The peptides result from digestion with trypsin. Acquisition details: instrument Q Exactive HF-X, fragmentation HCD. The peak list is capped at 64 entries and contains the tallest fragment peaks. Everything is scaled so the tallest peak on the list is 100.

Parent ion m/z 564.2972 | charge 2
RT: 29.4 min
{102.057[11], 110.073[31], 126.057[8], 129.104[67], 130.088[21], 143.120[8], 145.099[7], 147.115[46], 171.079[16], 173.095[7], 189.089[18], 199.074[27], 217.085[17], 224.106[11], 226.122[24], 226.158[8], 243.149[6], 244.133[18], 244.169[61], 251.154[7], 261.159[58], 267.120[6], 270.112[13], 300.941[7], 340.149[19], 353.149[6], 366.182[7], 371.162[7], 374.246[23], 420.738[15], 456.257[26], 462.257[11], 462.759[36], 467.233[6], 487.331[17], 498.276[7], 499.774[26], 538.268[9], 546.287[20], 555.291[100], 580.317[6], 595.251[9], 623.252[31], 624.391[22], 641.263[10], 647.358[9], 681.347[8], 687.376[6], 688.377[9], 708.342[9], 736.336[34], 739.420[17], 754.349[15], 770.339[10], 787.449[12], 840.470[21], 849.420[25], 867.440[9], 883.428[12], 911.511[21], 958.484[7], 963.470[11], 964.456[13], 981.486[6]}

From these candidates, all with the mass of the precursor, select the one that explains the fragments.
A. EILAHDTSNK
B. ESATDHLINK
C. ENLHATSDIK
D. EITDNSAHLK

B (ESATDHLINK).

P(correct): 0.99
Annotation: y(1) at 147.115, y(2) at 261.159, y(3) at 374.246, y(4) at 487.331, y(5) at 624.391, y(6) at 739.420, y(7) at 840.470, y(7)^2 at 420.738, y(8) at 911.511, y(8)^2 at 456.257, y(9)^2 at 499.774, b(2) at 217.085, b(6) at 641.263, b(7) at 754.349, b(8) at 867.440, b(9) at 981.486, y(1)-H2O at 129.104, y(1)-NH3 at 130.088, y(2)-H2O at 243.149, y(2)-NH3 at 244.133, b(2)-H2O at 199.074, b(3)-H2O at 270.112, b(4)-H2O at 371.162, b(6)-H2O at 623.252, b(7)-H2O at 736.336, b(8)-H2O at 849.420, b(9)-H2O at 963.470, b(9)-NH3 at 964.456, a(1) at 102.057, a(2) at 189.089, p-H2O^2 at 555.291, int(AT-CO) at 145.099, int(AT) at 173.095, int(HL) at 251.154, int(DHL) at 366.182, int(TDHL) at 467.233, immonium H at 110.073